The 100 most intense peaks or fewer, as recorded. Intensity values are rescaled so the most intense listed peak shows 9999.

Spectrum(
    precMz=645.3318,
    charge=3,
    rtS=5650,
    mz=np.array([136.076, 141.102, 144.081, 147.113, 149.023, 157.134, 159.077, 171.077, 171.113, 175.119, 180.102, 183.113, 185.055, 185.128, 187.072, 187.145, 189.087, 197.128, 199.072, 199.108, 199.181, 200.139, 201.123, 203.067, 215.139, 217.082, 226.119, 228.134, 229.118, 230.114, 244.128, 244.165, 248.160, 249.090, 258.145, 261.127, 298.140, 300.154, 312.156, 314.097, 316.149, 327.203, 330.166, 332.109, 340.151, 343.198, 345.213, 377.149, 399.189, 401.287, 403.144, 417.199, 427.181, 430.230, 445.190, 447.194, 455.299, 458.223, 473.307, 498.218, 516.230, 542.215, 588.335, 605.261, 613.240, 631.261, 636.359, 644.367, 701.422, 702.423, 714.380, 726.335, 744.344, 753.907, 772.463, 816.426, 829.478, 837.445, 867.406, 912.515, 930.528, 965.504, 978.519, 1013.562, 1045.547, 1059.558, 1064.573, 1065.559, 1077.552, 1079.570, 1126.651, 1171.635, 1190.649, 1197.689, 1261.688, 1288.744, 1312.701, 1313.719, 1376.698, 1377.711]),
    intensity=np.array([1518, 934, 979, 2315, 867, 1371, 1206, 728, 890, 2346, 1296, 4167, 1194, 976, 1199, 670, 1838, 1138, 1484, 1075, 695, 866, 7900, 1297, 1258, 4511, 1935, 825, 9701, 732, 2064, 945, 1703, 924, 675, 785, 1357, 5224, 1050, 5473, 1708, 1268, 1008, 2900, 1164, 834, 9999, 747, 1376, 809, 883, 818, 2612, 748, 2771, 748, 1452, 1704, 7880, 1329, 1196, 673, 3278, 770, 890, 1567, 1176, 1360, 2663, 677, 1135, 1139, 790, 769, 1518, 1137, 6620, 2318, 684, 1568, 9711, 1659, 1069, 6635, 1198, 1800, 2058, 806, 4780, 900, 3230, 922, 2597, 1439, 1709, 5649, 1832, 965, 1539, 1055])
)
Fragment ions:
| m/z | ion |
|---|---|
| 345.21 | y3 |
| 930.53 | y9 |
| 229.12 | b2 |
| 201.12 | a2 |
| 473.31 | y4 |
| 1013.56 | y10-CH4SO |
| 829.48 | y8 |
| 314.10 | internal DSE-H2O |
| 300.15 | internal IDA |
| 1077.55 | y10 |
| 217.08 | internal SE |
| 588.34 | y5 |
| 1126.65 | y11-CH4SO |
| 332.11 | internal DSE |
| 445.19 | b4 |
| 701.42 | y6 |
| 427.18 | b4-H2O |
| 1190.65 | y11 |
| 147.11 | y1 |
| 244.13 | internal DK |
| 189.09 | internal SE-CO |
| 1312.70 | y13-CH4SO |
| 1059.56 | y10-H2O |
| 1261.69 | y12 |
| 316.15 | b3 |
| 248.16 | y2 |
| 912.52 | y9-H2O |
| 1376.70 | y13 |
| 772.46 | y7 |
| 199.07 | internal SE-H2O |
| 455.30 | y4-H2O |
| 1197.69 | y12-CH4SO |
| 157.13 | internal AL-CO |
| 298.14 | b3-H2O |
| 203.07 | internal DS |
| 327.20 | y3-H2O |
| 159.08 | internal TG |
| 187.07 | internal DA |
| 185.06 | internal DS-H2O |
| 726.34 | b7-H2O |
| 199.11 | internal PT |
| 1377.71 | y13 iso1 |
| 312.16 | internal SEI-H2O |
| 330.17 | internal SEI |
| 185.13 | internal AL |
| 249.09 | internal M[+15.9949]T |
| 171.11 | internal PT-CO |
| 343.20 | internal TGAL |
| 417.20 | a4 |
| 744.34 | b7 |
| 261.13 | internal LM[+15.9949] |
| 447.19 | internal DALM[+15.9949] |
| 377.15 | internal M[+15.9949]TGA |
| 230.11 | internal TGA |
| 702.42 | y6 iso1 |
Peptide call: IDSEIDALM[+15.9949]TGALDKPTK
How sure: firm, 99%
Modifications: oxidation on M9
Theoretical neutral mass: 1932.9714 Da
Precursor mass error: +1.1 ppm
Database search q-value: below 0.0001
Neutral mass: 1932.974 Da
Stretches of unproven order: I1-D2

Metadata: The sample was taken from Schistosoma mansoni. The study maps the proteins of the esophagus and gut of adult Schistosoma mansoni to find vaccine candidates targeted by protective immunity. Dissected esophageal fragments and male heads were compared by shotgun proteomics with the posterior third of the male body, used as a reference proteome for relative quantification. Experimental condition: material: male head; time: adult, 45 days after mouse infection; sex: male. The digesting enzyme was trypsin.